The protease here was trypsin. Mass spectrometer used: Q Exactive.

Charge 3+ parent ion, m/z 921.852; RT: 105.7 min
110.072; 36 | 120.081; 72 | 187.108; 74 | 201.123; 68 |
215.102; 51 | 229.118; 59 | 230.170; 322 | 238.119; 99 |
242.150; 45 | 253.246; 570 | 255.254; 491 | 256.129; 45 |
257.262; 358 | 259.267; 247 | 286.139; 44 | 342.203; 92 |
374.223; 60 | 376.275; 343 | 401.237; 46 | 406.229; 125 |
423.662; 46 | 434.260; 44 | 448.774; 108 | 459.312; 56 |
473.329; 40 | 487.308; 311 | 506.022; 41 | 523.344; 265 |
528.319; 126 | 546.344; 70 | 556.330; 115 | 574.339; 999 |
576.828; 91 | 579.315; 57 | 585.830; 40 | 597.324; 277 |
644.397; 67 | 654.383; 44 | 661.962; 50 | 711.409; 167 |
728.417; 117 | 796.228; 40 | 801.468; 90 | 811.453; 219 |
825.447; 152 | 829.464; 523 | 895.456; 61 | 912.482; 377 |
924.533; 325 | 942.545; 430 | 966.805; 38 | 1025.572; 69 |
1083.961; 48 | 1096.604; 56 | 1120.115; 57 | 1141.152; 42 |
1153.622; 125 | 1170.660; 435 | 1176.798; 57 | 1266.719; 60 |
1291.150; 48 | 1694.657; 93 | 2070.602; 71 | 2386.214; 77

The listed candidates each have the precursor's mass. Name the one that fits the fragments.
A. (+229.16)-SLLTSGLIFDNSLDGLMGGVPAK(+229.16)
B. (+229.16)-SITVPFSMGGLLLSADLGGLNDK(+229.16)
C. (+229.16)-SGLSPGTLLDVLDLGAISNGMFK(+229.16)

(+229.16)-SGLSPGTLLDVLDLGAISNGMFK(+229.16), listed as C.

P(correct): 99%
Peaks accounted for: b4 = 574.339; b7 = 829.464; b10 = 1170.660; b8 = 942.545; y6 = 912.482; y1 = 376.275; b8-H2O = 924.533; whole tag = 230.170; b3 = 487.308; int PGTLLD = 597.324; y2 = 523.344; b7-H2O = 811.453; y4 = 711.409; y5 = 825.447; y9 = 1153.622; b6 = 728.417; b4-H2O = 556.330; int PGT-H2O = 238.119; int LLD = 342.203; a7 = 801.468; int DV-CO = 187.108; imm(F) = 120.081; a4 = 546.344; y7 = 1025.572; int LS = 201.123; y6-NH3 = 895.456; b2 = 374.223; y10 = 1266.719; int LD = 229.118; a3 = 459.312; y8 = 1096.604; int DV = 215.102; int PGT = 256.129; int LGA = 242.150; int DLG = 286.139; y3 = 654.383